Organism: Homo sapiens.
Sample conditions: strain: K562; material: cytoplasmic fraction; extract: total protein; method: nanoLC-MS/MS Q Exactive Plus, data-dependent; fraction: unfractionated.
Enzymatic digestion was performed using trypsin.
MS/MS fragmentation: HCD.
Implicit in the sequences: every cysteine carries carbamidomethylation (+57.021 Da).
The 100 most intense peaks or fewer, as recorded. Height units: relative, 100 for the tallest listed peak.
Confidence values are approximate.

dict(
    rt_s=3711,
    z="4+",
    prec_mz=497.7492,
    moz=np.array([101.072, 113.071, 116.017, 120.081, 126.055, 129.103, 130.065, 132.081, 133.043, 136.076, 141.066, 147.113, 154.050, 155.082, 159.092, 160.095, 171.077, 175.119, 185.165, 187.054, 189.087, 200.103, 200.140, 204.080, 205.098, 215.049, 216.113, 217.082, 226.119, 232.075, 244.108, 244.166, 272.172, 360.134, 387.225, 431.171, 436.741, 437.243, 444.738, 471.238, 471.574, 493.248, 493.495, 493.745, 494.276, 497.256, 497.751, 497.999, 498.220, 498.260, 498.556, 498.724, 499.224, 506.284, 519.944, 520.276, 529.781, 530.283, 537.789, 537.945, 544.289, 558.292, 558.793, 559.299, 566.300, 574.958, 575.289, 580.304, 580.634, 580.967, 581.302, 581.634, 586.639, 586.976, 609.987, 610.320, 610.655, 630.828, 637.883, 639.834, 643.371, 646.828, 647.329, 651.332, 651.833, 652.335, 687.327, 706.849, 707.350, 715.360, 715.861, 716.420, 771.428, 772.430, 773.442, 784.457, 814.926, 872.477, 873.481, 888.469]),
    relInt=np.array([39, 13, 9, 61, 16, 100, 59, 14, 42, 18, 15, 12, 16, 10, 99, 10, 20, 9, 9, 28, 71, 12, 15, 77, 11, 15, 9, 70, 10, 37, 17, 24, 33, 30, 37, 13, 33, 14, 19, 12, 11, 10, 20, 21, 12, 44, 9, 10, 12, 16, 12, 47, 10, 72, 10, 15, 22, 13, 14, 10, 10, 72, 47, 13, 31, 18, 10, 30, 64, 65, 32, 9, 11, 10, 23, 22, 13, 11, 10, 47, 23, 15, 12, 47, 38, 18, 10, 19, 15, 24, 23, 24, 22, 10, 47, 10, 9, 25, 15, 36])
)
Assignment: CAQAKQWGWTQGRWPK, 0.99
Mods: only the fixed ones; Cleavages seen: 13 of 15; Protein match: Large ribosomal subunit protein uL22 (RPL17, P18621); Taxon: Homo sapiens; Precursor neutral mass: 1986.968 Da; Order not shown by the fragments: G12-W14
Assigned peaks: 147.11 is y1 +K; 244.17 is y2 +P; 643.37 is y5 +GRW; 771.43 is y6 +Q; 872.48 is y7 +T; 436.74 is y7^2; 529.78 is y8^2 +W; 558.29 is y9^2 +G; 651.33 is y10^2 +W; 715.36 is y11^2 +Q; 519.94 is y12^3 +K; 814.93 is y13^2 +A; 609.99 is y15^3 +AQ; 232.08 is b2 +CA; 360.13 is b3 +Q; 431.17 is b4 +A; 687.33 is b6 +KQ; 129.10 is y1-H2O; 706.85 is y11-NH3^2; 133.04 is a1; 204.08 is a2; 493.25 is precursor-H2O^4; 493.50 is precursor-NH3^4; 497.75 is precursor^4; 101.07 is imm. Q; 159.09 is imm. W; 160.10 is imm. W isotope; 437.24 is y7^2 isotope; 493.75 is precursor-NH3^4 isotope; 498.00 is precursor^4 isotope; 520.28 is y12^3 isotope; 530.28 is y8^2 isotope; 558.79 is y9^2 isotope; 559.30 is y9^2 2nd isotope; 610.32 is y15^3 isotope; 610.66 is y15^3 2nd isotope; 651.83 is y10^2 isotope; 652.34 is y10^2 2nd isotope; 707.35 is y11-NH3^2 isotope; 715.86 is y11^2 isotope; 772.43 is y6 isotope; 873.48 is y7 isotope